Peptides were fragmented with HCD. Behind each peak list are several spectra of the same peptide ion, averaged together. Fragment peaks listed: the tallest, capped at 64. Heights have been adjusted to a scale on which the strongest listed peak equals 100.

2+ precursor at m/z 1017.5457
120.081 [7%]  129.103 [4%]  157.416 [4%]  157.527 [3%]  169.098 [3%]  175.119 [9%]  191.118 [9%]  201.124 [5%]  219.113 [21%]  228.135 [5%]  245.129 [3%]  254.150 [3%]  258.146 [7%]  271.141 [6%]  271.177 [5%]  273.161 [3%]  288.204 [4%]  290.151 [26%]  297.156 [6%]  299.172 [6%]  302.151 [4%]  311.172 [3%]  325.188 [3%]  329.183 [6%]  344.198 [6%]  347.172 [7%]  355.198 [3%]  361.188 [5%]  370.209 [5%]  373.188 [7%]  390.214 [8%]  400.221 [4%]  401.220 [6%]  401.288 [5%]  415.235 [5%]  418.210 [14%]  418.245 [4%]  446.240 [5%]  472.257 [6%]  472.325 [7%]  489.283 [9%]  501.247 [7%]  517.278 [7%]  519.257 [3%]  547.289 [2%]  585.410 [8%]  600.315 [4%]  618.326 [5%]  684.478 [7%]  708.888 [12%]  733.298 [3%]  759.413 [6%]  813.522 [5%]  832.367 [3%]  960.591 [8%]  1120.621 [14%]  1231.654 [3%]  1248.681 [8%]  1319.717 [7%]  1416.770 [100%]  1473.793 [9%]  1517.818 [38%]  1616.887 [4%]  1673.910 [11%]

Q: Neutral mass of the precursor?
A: 2033.077 Da, obtained as 2 × (m/z − 1.00728).

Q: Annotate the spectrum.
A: 1416.770: y12 | 1517.818: y13 | 290.151: b3 | 219.113: b2 | 1120.621: y9 | 418.210: b5 | 708.888: y12^2 | 1673.910: y15 | 175.119: y1 | 191.118: a2 | 489.283: a6 | 1248.681: y10 | 390.214: a5 | 960.591: y8 | 585.410: y5 | 1319.717: y11 | 517.278: b6 | 684.478: y6 | 120.081: immonium F | 472.325: y4 | 347.172: FAAG internal | 258.146: GVT internal | 759.413: y13^2 | 329.183: AGVT internal | 299.172: AAGV internal | 297.156: PAQ internal | 271.177: y2-NH3 | 813.522: y7 | 618.326: b7 | 228.135: AGV internal | 401.288: y3 | 201.124: VT internal | 361.188: b4 | 1616.887: y14 | 600.315: b7-H2O | 288.204: y2 | 1231.654: y10-NH3 | 169.098: PA internal | 355.198: GVTP internal | 733.298: PAQC(+57.02)FE internal

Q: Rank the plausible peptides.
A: {"AFAAGVTPAQC(+57.02)FEVLALIR": "high, 99%"}

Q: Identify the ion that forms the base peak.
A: The m/z 1416.770 peak is y12, meaning the last 12 residues (PAQCFEVLALIR), charge 1+.

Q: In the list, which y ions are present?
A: y1, y2, y3, y4, y5, y6, y7, y8, y9, y10, y11, y12, y13, y14 and y15.

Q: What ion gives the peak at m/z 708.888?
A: Peak at m/z 708.888, assigned y12^2: the last 12 residues (PAQCFEVLALIR), charge 2+.

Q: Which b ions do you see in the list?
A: b2, b3, b4, b5, b6 and b7.